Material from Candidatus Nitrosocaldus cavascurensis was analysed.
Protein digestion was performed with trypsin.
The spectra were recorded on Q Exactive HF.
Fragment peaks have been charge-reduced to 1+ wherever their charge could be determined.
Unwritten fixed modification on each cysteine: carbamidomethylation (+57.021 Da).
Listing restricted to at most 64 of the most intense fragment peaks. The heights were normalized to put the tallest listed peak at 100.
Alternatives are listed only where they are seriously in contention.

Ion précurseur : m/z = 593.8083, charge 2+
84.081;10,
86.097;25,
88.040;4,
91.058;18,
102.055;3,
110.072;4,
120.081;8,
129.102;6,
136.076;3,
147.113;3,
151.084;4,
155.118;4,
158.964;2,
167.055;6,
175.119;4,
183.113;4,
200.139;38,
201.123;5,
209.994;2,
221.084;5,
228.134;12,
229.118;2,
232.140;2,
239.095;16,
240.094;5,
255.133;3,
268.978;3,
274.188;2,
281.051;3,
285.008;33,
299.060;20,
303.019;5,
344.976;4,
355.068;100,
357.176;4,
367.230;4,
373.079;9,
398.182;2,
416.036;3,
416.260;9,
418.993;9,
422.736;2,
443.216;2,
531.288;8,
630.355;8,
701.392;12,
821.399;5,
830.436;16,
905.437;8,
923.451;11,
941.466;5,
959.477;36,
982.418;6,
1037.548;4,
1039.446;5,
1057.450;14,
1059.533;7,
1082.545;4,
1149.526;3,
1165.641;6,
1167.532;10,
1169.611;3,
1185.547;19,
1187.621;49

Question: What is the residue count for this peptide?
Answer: It contains 11 residues.

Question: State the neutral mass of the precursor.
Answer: Multiplying (m/z − 1.00728) by 2 gives a neutral mass of 1185.602 Da.

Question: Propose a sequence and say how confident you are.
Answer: NIEEAVDALGR (confident, 99%)

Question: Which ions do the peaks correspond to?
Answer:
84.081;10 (unassigned),
86.097;25 (immonium L/I),
88.040;4 (immonium D),
91.058;18 (unassigned),
102.055;3 (immonium E),
110.072;4 (unassigned),
120.081;8 (unassigned),
129.102;6 (unassigned),
136.076;3 (unassigned),
147.113;3 (unassigned),
151.084;4 (unassigned),
155.118;4 (unassigned),
158.964;2 (unassigned),
167.055;6 (unassigned),
175.119;4 (y1),
183.113;4 (unassigned),
200.139;38 (a2),
201.123;5 (unassigned),
209.994;2 (unassigned),
221.084;5 (unassigned),
228.134;12 (b2),
229.118;2 (unassigned),
232.140;2 (y2),
239.095;16 (unassigned),
240.094;5 (unassigned),
255.133;3 (unassigned),
268.978;3 (unassigned),
274.188;2 (unassigned),
281.051;3 (unassigned),
285.008;33 (unassigned),
299.060;20 (unassigned),
303.019;5 (unassigned),
344.976;4 (unassigned),
355.068;100 (unassigned),
357.176;4 (b3),
367.230;4 (unassigned),
373.079;9 (unassigned),
398.182;2 (unassigned),
416.036;3 (unassigned),
416.260;9 (y4),
418.993;9 (unassigned),
422.736;2 (unassigned),
443.216;2 (IEEA internal),
531.288;8 (y5),
630.355;8 (y6),
701.392;12 (y7),
821.399;5 (unassigned),
830.436;16 (y8),
905.437;8 (unassigned),
923.451;11 (unassigned),
941.466;5 (y9-H2O),
959.477;36 (y9),
982.418;6 (unassigned),
1037.548;4 (unassigned),
1039.446;5 (unassigned),
1057.450;14 (unassigned),
1059.533;7 (unassigned),
1082.545;4 (unassigned),
1149.526;3 (unassigned),
1165.641;6 (unassigned),
1167.532;10 (unassigned),
1169.611;3 (unassigned),
1185.547;19 (unassigned),
1187.621;49 (unassigned)

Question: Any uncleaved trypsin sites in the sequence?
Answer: No site was missed.

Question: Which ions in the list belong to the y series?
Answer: y1, y2, y4, y5, y6, y7, y8 and y9.